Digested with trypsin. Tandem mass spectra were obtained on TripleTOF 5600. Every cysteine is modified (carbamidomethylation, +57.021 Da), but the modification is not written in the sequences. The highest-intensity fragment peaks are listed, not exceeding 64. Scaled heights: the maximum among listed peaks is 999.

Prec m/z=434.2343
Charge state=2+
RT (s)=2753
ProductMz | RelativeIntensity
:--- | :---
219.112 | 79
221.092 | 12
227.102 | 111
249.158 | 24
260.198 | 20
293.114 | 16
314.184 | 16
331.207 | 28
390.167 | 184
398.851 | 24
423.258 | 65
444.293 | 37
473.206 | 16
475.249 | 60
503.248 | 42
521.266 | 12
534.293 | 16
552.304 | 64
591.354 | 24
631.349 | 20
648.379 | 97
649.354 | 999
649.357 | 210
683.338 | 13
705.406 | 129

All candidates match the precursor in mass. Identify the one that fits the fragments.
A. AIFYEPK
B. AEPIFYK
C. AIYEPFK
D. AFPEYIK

The answer is D. Matched b and y ions: 1 for A, 0 for B, 1 for C and 5 for D.

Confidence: firm, 99%
Peak labels:
260.198,y2
423.258,y3
552.304,y4
649.354,y5
219.112,b2
534.293,y4-H2O
631.349,y5-H2O
227.102,int(PE)
293.114,int(EY)
390.167,int(PEY)
503.248,int(PEYI)